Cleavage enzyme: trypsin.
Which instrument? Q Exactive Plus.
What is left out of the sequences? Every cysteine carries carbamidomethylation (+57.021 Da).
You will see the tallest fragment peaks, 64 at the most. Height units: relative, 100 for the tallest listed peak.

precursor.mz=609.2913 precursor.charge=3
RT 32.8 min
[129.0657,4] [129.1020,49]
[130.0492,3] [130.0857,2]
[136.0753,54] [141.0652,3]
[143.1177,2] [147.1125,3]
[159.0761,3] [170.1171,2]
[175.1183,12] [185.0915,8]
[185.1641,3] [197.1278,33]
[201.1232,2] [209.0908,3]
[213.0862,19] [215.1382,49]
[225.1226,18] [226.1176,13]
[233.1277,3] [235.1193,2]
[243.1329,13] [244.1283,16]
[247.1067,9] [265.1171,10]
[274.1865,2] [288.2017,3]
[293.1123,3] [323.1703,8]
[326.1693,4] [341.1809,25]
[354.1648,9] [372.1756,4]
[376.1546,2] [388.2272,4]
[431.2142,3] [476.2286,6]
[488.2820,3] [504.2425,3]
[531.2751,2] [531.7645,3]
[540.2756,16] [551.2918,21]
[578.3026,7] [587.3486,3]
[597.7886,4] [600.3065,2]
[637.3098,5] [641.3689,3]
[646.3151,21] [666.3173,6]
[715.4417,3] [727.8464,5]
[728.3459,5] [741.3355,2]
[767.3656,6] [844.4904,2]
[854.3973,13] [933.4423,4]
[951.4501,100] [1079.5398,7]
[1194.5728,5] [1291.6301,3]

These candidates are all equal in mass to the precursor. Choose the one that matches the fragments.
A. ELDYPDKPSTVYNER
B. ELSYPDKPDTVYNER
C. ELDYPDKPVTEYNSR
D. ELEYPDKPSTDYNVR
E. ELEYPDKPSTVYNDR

D, which is ELEYPDKPSTDYNVR. Matching b and y ions: 2 for A, 2 for B, 2 for C, 18 for D and 15 for E.

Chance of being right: 99%
Marked peaks: imm. Y (136.0753); y1 (175.1183); internal PS (185.0915); internal PD (213.0862); a2 (215.1382); b2-H2O (225.1226); b2 (243.1329); internal DK (244.1283); internal EY-CO (265.1171); y2 (274.1865); internal EY (293.1123); internal PDK (341.1809); b3-H2O (354.1648); b3 (372.1756); y3 (388.2272); y8++ (476.2286); internal YPDK (504.2425); y9-H2O++ (531.2751); y9-NH3++ (531.7645); y9++ (540.2756); y4 (551.2918); y10++ (597.7886); y11-H2O++ (637.3098); y11++ (646.3151); y5 (666.3173); y12++ (727.8464); y12++ iso1 (728.3459); y6 (767.3656); y7 (854.3973); y8-H2O (933.4423); y8 (951.4501); y9 (1079.5398); y10 (1194.5728); y11 (1291.6301)